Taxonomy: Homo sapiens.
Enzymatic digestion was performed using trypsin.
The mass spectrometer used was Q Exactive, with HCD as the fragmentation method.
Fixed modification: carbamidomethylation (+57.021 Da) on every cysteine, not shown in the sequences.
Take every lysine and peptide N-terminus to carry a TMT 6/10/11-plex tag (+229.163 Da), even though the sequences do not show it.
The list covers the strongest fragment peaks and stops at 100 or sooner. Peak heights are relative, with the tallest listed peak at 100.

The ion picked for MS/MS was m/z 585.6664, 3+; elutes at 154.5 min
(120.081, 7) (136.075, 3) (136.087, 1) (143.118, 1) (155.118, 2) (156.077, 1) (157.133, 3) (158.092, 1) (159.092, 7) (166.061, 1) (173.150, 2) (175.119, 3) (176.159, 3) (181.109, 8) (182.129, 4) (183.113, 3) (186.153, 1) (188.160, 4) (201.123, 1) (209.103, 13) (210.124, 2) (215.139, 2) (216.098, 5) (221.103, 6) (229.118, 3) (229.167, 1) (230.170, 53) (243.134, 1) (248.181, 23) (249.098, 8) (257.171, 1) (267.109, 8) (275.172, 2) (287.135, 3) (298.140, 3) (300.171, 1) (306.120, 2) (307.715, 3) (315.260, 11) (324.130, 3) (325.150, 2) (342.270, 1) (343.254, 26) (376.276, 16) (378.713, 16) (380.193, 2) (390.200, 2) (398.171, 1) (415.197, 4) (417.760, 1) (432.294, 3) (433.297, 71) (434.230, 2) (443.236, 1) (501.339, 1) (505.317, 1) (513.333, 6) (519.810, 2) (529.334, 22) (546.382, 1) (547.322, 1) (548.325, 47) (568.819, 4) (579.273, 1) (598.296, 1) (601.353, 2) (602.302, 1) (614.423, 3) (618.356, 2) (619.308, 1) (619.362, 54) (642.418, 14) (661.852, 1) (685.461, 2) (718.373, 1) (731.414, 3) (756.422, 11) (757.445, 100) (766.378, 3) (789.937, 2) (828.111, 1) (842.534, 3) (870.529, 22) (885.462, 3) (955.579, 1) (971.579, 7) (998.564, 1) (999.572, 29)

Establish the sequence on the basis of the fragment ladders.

Converting the precursor at m/z 585.6664 (3+) to neutral mass gives 1753.977 Da.

y ions in order from the C-terminus, measured from water plus a proton (19.018):
y1 376.276: +357.258 = K(+229.16)
y2 433.297: +57.021 = G
y3 548.325: +115.028 = D
y4 619.362: +71.037 = A
y5 756.422: +137.060 = H
y6 885.462: +129.040 = E
Gap from the last y ion to MH+: 869.52 = residues left unassigned

From a start of one proton (1.007), the b ions read from the N-terminal end:
b1 343.254: +342.247 = L/I with the terminal +229.16
b2 529.334: +186.080 = W
b3 642.418: +113.084 = L/I
b4 757.445: +115.027 = D
b5 870.529: +113.084 = L/I
b6 999.572: +129.043 = E

IWLDIEHADGK is the matched peptide, and its calculated mass is 1753.977 Da. These steps cannot tell L from I.

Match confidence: almost certain
Annotation: immonium W (159.092), internal HA-CO (181.109), internal LD-CO (201.123), internal HA (209.103), internal IE-CO (215.139), internal LD (229.118), whole tag (230.170), internal IE (243.134), internal EH-H2O (249.098), internal EH (267.109), internal WL (300.171), a1 (315.260), internal HAD (324.130), b1 (343.254), y1 (376.276), y5++ (378.713), internal IEH (380.193), internal WLD (415.197), y2 (433.297), y6-H2O++ (434.230), y6++ (443.236), a2 (501.339), b2 (529.334), y3 (548.325), b7++ (568.819), y4-H2O (601.353), a3 (614.423), y4 (619.362), b3 (642.418), b9++ (661.852), y5 (756.422), b4 (757.445), a5 (842.534), b5 (870.529), y6 (885.462), a6 (971.579), b6 (999.572)